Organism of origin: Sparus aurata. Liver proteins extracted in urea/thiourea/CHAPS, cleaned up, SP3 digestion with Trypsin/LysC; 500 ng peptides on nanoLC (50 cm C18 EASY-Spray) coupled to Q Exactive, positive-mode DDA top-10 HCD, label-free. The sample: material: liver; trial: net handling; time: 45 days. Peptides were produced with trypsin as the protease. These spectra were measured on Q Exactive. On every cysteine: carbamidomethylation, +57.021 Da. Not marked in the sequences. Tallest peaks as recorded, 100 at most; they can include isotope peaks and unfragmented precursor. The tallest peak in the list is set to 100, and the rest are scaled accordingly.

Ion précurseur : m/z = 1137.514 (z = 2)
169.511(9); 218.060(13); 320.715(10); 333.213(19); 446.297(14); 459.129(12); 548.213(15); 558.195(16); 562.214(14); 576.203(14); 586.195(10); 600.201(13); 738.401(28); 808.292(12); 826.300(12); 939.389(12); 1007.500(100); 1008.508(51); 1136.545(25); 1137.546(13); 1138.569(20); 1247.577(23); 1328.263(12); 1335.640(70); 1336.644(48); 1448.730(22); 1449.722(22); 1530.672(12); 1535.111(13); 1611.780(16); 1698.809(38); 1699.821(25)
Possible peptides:
  DGSCGVSYIAQEPGDYEISVK	fairly confident, 90%
Modified residues: only the fixed ones
Molecular formula: C97H148N24O37S
Monoisotopic mass: 2273.0158 Da
Explained intensity: 81%
Protein: Filamin B (FLNB, A0A671XTP3)
Residues: 2290-2310
Taxon: Sparus aurata
Order not fixed by the main ion series: D1-V6, A10-E12, P13-D15, Y16-E17, S19-K21
Peak annotations: y3 = 333.213, y4 = 446.297, y6 = 738.401, y9 = 1007.500, y12 = 1335.640, y13 = 1448.730, y14 = 1611.780, y15 = 1698.809, b6 = 576.203, b8 = 826.300, b9 = 939.389, y11-NH3 = 1247.577, b5-H2O = 459.129, b6-H2O = 558.195, b8-H2O = 808.292, a6 = 548.213, int. CG = 218.060, int. PGDYE = 562.214, y9 iso1 = 1008.508, y12 iso1 = 1336.644, y13 iso1 = 1449.722, y15 iso1 = 1699.821